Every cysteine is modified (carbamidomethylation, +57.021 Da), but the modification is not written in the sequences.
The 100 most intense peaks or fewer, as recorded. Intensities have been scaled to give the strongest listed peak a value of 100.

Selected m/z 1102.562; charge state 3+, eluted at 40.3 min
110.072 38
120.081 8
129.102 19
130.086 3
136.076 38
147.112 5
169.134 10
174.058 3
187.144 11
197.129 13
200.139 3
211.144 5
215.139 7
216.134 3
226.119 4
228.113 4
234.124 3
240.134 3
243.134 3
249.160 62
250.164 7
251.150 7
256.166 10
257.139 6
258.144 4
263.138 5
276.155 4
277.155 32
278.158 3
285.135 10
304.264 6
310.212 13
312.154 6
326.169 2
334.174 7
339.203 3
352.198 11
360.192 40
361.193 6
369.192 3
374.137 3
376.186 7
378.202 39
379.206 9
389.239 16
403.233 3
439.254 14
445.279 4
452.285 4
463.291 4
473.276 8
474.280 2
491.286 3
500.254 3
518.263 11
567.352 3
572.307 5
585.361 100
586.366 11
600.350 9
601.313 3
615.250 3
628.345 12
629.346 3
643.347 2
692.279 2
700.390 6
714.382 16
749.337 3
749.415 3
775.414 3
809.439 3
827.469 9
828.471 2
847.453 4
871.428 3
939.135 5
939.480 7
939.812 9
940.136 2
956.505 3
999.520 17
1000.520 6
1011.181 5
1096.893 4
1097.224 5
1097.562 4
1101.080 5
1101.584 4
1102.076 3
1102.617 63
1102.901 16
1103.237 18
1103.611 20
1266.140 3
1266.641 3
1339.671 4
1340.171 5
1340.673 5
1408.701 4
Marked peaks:
y1: 147.11
y8: 999.52
y22^2+: 1266.14
y23^2+: 1339.67
b2: 277.16
b3: 378.20
b4: 491.29
b5: 628.35
b6: 775.41
y1-H2O: 129.10
y1-NH3: 130.09
b3-H2O: 360.19
b4-H2O: 473.28
a2: 249.16
a4: 463.29
a5: 600.35
parent-NH3^3+: 1096.89
int(IT-CO): 187.14
int(IT-H2O): 197.13
int(PI): 211.14
int(IT): 215.14
int(SK): 216.13
int(IE): 243.13
int(IH): 251.15
int(HF-CO): 257.14
int(HF): 285.14
int(TIH): 352.20
imm H: 110.07
imm F: 120.08
imm Y: 136.08
a2 M+1: 250.16
b2 M+1: 278.16
b3-H2O M+1: 361.19
b3 M+1: 379.21
b4-H2O M+1: 474.28
b5 M+1: 629.35
y8 M+1: 1000.52
parent-NH3^3+ M+1: 1097.22
parent-NH3^3+ M+2: 1097.56
y22^2+ M+1: 1266.64
y23^2+ M+1: 1340.17
y23^2+ M+2: 1340.67
Putative peptide: YITIHFNTDSSRPFAIEVSKPINRDEQK, 90%
Mods: none
Observed mass: 3304.664 Da

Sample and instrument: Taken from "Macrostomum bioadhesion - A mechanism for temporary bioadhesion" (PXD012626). The sample was sourced from Macrostomum lignano. The protease here was trypsin. Fragment spectra were generated by HCD and measured on Q Exactive.